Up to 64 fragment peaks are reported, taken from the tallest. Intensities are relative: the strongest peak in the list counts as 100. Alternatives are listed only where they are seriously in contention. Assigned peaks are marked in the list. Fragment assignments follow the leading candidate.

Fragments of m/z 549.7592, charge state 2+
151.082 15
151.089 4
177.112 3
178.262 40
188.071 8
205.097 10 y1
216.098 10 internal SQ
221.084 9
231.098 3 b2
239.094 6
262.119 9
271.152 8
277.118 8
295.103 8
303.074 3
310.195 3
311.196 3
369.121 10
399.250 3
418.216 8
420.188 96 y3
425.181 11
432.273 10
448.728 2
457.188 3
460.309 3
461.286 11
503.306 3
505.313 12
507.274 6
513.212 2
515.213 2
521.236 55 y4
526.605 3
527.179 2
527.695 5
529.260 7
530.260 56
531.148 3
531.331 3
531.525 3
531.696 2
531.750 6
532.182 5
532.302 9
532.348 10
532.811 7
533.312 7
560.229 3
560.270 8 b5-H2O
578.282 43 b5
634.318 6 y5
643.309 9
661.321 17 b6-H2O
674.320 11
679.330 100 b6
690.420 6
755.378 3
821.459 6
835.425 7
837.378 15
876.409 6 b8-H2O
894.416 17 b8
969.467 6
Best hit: TESFLTSQW
Certainty: confident
Also possible: nothing close
Calculated monoisotopic mass: 1097.5029 Da; Bonds covered: 5 of 8; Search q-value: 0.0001; Precursor neutral mass: 1097.504 Da

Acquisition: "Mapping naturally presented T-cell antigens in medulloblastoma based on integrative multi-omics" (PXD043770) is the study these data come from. Organism of origin: Homo sapiens. Sample conditions: material: brain tumor tissue; clinical group: medulloblastoma; extract: HLA class I immunoprecipitation (W6/32). Data were acquired on peptides that had not been treated with a protease. Acquisition details: instrument Orbitrap Fusion Lumos, fragmentation CID.